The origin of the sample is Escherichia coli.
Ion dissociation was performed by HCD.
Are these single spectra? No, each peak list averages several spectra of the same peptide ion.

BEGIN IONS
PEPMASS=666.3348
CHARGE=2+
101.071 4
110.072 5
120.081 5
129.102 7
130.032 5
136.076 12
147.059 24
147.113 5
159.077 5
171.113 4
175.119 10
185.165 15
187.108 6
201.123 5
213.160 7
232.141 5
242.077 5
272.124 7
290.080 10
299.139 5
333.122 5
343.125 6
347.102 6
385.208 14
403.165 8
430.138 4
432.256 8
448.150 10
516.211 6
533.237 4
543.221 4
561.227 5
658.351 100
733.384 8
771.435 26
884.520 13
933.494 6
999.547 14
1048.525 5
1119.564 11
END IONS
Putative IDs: {"TGC[+71.0371]DLLPETVGR": "very strong"}
PTMs: propionamide on C3
Chemical formula: C55H94N16O20S
Calculated monoisotopic mass: 1330.6551 Da
Matched intensity: 57%
Species: Escherichia coli
Stretches of unproven order: T1-G2, P7-E8, T9-V10
Assignments:
| m/z | ion |
|---|---|
| 175.119 | y1 |
| 232.141 | y2 |
| 432.256 | y4 |
| 658.351 | y6 |
| 771.435 | y7 |
| 884.520 | y8 |
| 999.547 | y9 |
| 159.077 | b2 |
| 333.122 | b3 |
| 448.150 | b4 |
| 430.138 | b4-H2O |
| 543.221 | b5-H2O |
| 201.123 | int TV |
| 290.080 | int C[+71.0371]D |
| 347.102 | int GC[+71.0371]D |
| 403.165 | int C[+71.0371]DL |